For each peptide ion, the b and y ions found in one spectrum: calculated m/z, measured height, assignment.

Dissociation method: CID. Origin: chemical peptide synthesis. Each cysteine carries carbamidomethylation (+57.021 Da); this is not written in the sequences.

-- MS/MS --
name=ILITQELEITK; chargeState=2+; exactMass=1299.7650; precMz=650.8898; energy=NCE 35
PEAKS
• 1187.688 — 4 y10
• 1154.667 — 13 b10
• 1074.604 — 100 y9
• 1053.619 — 16 b9
• 961.520 — 94 y8
• 940.535 — 16 b8
• 860.472 — 30 y7
• 811.492 — 18 b7
• 732.414 — 23 y6
• 698.408 — 10 b6
• 603.371 — 14 y5
• 594.348 — 5 y10++
• 569.366 — 8 b5
• 537.806 — 32 y9++
• 490.287 — 31 y4
• 481.264 — 2 y8++
• 441.307 — 8 b4
• 430.740 — 3 y7++
• 361.245 — 15 y3
• 340.259 — 11 b3
• 248.160 — 9 y2
• 227.175 — 28 b2

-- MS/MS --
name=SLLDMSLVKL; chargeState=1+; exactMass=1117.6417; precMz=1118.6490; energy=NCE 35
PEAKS
• 1031.617 — 4 y9
• 987.554 — 82 b9
• 918.533 — 24 y8
• 859.459 — 100 b8
• 805.449 — 20 y7
• 760.391 — 78 b7
• 690.422 — 80 y6
• 647.307 — 36 b6
• 560.275 — 32 b5
• 559.381 — 26 y5
• 472.349 — 14 y4
• 429.234 — 38 b4
• 359.265 — 2 y3
• 314.207 — 4 b3

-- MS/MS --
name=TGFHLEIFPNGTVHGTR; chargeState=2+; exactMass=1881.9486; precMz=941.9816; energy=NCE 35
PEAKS
• 1607.797 — 1 b15
• 1550.775 — 8 b14
• 1440.759 — 18 y13
• 1413.716 — 5 b13
• 1327.675 — 48 y12
• 1314.648 — 1 b12
• 1213.600 — 3 b11
• 1198.633 — 45 y11
• 1156.579 — 5 b10
• 1085.549 — 100 y10
• 1042.536 — 3 b9
• 945.483 — 3 b8
• 938.480 — 7 y9
• 891.458 — 4 y16++
• 862.947 — 9 y15++
• 854.926 — 3 b16++
• 841.427 — 5 y8
• 804.402 — 1 b15++
• 798.414 — 65 b7
• 789.413 — 27 y14++
• 727.385 — 11 y7
• 720.883 — 3 y13++
• 685.330 — 35 b6
• 670.363 — 3 y6
• 664.341 — 2 y12++
• 657.828 — 6 b12++
• 607.304 — 2 b11++
• 599.820 — 1 y11++
• 569.315 — 3 y5
• 556.288 — 22 b5
• 473.245 — 2 b8++
• 470.247 — 10 y4
• 443.204 — 10 b4
• 421.217 — 2 y8++
• 333.188 — 5 y3

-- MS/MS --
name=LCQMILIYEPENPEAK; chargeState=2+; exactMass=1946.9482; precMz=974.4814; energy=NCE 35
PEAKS
• 1801.850 — 2 b15
• 1730.813 — 2 b14
• 1674.841 — 2 y14
• 1546.782 — 3 y13
• 1504.717 — 12 b12
• 1415.742 — 7 y12
• 1390.675 — 2 b11
• 1302.658 — 41 y11
• 1189.573 — 49 y10
• 1164.579 — 49 b9
• 1076.490 — 100 y9
• 1035.537 — 32 b8
• 917.939 — 5 y15++
• 913.426 — 65 y8
• 872.473 — 47 b7
• 837.924 — 4 y14++
• 784.384 — 80 y7
• 759.389 — 32 b6
• 687.331 — 2 y6
• 646.305 — 17 b5
• 558.288 — 5 y5
• 533.221 — 6 b4
• 457.217 — 2 y8++
• 444.245 — 12 y4
• 402.181 — 3 b3

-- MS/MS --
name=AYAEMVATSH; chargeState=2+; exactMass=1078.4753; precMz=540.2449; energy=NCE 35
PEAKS
• 924.413 — 15 b9
• 845.382 — 100 y8
• 837.381 — 11 b8
• 774.345 — 45 y7
• 736.333 — 31 b7
• 665.296 — 50 b6
• 645.302 — 45 y6
• 566.228 — 26 b5
• 514.262 — 84 y5
• 504.726 — 16 y9++
• 435.187 — 95 b4
• 423.195 — 12 y8++
• 415.194 — 59 y4
• 344.156 — 31 y3
• 306.145 — 22 b3
• 243.109 — 12 y2
• 235.108 — 50 b2
• 156.077 — 20 y1

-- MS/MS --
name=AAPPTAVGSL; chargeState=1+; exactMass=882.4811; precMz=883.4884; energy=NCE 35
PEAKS
• 752.394 — 9 b9
• 741.414 — 100 y8
• 665.362 — 4 b8
• 608.340 — 15 b7
• 509.272 — 4 b6

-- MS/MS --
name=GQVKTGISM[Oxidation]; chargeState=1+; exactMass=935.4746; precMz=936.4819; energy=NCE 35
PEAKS
• 771.436 — 53 b8
• 751.402 — 23 y7
• 684.404 — 100 b7
• 652.333 — 35 y6
• 571.320 — 9 b6
• 524.238 — 11 y5
• 514.298 — 21 b5
• 413.251 — 7 b4
• 285.156 — 7 b3

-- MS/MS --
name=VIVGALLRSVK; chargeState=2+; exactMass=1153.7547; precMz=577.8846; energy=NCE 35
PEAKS
• 1055.693 — 1 y10
• 1008.656 — 52 b10
• 942.609 — 91 y9
• 909.588 — 17 b9
• 843.541 — 66 y8
• 822.556 — 16 b8
• 786.520 — 20 y7
• 715.482 — 33 y6
• 666.455 — 5 b7
• 602.398 — 38 y5
• 553.371 — 11 b6
• 528.350 — 23 y10++
• 504.832 — 4 b10++
• 489.314 — 24 y4
• 471.808 — 100 y9++
• 455.298 — 5 b9++
• 440.287 — 20 b5
• 422.274 — 21 y8++
• 411.782 — 9 b8++
• 369.250 — 5 b4
• 358.245 — 2 y6++
• 333.213 — 11 y3
• 312.228 — 6 b3
• 301.703 — 1 y5++
• 246.181 — 3 y2
• 213.160 — 31 b2

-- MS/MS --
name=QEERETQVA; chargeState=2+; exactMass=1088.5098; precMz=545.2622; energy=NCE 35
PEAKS
• 901.401 — 15 b7
• 832.416 — 5 y7
• 773.342 — 4 b6
• 703.373 — 2 y6
• 672.295 — 2 b5
• 500.738 — 100 b8++
• 451.204 — 33 b7++
• 418.230 — 2 y4
• 387.151 — 2 b3
• 317.182 — 3 y3
• 189.123 — 8 y2